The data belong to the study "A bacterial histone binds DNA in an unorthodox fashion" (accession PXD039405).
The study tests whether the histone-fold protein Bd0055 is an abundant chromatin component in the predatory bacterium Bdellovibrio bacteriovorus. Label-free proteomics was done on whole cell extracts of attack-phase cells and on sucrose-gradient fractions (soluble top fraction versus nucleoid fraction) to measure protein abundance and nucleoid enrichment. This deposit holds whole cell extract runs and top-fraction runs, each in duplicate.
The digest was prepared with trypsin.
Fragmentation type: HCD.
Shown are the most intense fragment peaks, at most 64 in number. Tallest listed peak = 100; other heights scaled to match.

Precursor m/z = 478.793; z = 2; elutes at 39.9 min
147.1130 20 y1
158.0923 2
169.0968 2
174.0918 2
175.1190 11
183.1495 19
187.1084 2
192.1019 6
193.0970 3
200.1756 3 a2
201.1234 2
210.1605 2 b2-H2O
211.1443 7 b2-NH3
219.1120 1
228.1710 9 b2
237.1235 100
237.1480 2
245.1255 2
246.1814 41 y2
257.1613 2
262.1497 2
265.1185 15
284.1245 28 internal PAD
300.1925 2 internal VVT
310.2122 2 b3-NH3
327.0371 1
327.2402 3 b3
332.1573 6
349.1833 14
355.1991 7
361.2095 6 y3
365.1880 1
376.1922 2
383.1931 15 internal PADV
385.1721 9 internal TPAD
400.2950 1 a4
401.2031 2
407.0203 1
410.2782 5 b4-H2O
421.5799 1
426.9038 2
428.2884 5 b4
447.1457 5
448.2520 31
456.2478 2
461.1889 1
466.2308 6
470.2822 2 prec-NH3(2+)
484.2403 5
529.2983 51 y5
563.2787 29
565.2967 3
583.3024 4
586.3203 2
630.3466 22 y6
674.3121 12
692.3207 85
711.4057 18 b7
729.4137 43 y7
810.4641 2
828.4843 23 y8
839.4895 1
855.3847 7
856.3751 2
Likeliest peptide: KVVTPADVK (99%)
Molecular formula: C43H77N11O13
Calculated monoisotopic mass: 955.5702 Da
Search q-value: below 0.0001
Precursor neutral mass: 955.571 Da
Residues whose order the peaks leave open: P5-A6